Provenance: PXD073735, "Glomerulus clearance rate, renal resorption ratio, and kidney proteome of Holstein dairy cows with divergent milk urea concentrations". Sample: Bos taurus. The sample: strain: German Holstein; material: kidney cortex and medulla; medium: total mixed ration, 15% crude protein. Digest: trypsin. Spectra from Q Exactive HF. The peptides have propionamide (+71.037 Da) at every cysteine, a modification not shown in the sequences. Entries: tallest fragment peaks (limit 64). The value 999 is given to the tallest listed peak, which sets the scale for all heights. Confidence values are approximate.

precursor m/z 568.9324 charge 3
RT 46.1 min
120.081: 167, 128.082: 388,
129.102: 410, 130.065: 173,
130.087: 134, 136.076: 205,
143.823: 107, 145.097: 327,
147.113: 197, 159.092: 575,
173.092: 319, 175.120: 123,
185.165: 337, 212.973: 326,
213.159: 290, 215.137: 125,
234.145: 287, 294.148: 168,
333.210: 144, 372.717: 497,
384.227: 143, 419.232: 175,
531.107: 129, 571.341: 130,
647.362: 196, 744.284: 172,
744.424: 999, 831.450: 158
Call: ATWGDGGDNSPSNIVSK (probable, 90%)
PTMs: none
Monoisotopic mass: 1703.7751 Da
Mass error: +0.2 ppm
Intensity explained: 67%
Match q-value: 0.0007
Protein match: Synaptosomal-associated protein (SNAP23, A0ABZ3NNG4)
Species: Bos taurus
Measured neutral mass: 1703.775 Da
Ion assignments:
129.102	y1-H2O+
130.087	y1-NH3+
145.097	a2+
147.113	y1+
159.092	Imm-W
173.092	b2+
185.165	int IV-CO
213.159	int IV
215.137	y4-NH3++
234.145	y2+
333.210	y3+
372.717	y7++
647.362	y6+
744.424	y7+
831.450	y8+